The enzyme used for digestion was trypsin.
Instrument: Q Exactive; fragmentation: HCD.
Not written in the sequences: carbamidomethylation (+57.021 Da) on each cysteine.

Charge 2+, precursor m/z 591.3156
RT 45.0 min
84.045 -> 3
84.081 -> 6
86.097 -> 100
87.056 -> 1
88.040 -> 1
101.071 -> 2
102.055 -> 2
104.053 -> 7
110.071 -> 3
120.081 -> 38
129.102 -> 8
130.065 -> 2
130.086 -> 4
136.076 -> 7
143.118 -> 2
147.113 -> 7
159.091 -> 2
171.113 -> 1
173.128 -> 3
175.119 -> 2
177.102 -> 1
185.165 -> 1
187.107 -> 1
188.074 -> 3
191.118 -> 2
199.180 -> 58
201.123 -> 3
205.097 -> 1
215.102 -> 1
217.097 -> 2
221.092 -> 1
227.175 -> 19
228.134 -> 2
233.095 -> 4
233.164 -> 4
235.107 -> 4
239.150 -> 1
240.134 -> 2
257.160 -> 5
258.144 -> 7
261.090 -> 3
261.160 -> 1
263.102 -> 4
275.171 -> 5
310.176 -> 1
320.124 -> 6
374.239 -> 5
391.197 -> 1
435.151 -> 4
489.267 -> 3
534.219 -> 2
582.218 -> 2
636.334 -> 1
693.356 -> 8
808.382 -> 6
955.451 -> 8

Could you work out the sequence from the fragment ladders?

Since the precursor at m/z 591.3156 has charge 2+, its neutral mass is 1180.617 Da.

y series read C-terminus first; origin at water plus a proton (19.018):
y1 147.113: +128.095 = K
y2 275.171: +128.058 = Q
y ion 636.334: +361.163 = an open gap
y ion 955.451: +319.117 = an open gap
MH+ - last y ion: 226.17 = possibly L/I + L/I

Starting from a proton (1.007), the b series reads from the N-terminus:
b2 227.175: +226.168 = possibly L/I + L/I
b3 374.239: +147.064 = F
b4 489.267: +115.028 = D
b6 693.356: +204.089 = a mass that would fit F + G
b7 808.382: +115.026 = D
Last b ion to MH+ minus water: 355.23 = an open gap

Joining the ladders at b 489.267 and y 636.334: 57.03 = G
Joining the ladders at b 693.356 and y 636.334: 147.06 = F
Joining the ladders at b 808.382 and y 275.171: 99.08 = V

Result: [226.168]FDGFDVQK, incomplete where a mass is shown.

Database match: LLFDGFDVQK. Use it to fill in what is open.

Gap 226.168 -> LL (226.168)
Whole peptide: calculated 1180.613 Da, measured 1180.617.

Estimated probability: 0.99
Interpreted peaks: 84.05 = imm. Q-NH3, 84.08 = imm. K-NH3, 86.10 = imm. L/I, 88.04 = imm. D, 101.07 = imm. Q, 120.08 = imm. F, 129.10 = y1-H2O, 130.09 = y1-NH3, 147.11 = y1, 177.10 = GF-CO internal, 187.11 = DV-CO internal, 199.18 = a2, 205.10 = GF internal, 215.10 = DV internal, 227.18 = b2, 228.13 = VQ internal, 233.16 = LF-CO internal, 235.11 = FD-CO internal, 257.16 = y2-H2O, 258.14 = y2-NH3, 261.16 = LF internal, 263.10 = FD internal, 275.17 = y2, 320.12 = FDG internal, 374.24 = b3, 435.15 = DGFD internal, 489.27 = b4, 636.33 = y5, 693.36 = b6, 808.38 = b7, 955.45 = y8